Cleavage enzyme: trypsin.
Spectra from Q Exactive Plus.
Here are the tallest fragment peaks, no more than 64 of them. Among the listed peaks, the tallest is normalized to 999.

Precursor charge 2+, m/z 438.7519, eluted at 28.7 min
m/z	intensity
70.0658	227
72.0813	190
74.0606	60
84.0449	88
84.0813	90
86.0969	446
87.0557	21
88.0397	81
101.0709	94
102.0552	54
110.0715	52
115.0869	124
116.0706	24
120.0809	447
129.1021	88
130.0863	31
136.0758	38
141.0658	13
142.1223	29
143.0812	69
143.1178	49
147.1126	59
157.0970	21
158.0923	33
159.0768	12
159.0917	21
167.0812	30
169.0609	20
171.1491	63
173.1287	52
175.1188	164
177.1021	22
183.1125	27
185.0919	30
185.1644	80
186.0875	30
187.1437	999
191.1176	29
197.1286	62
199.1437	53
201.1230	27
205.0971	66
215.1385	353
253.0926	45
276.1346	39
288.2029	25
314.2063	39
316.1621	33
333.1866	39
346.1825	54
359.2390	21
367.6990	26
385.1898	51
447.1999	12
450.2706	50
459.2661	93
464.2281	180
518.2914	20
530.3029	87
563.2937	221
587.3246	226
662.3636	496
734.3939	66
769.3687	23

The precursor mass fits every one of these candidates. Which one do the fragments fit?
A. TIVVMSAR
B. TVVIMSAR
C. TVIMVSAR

Answer: A

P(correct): 99%
Peak annotations:
mz,ion
187.14,a2
662.36,y6
86.10,L/I immonium
215.14,b2
563.29,y5
72.08,V immonium
464.23,y4
175.12,y1
171.15,VV-CO internal
197.13,b2-H2O
74.06,a1
199.14,VV internal
333.19,y3
314.21,b3
316.16,y3-NH3
158.09,y1-NH3
141.07,SA-H2O internal
159.08,SA internal
447.20,y4-NH3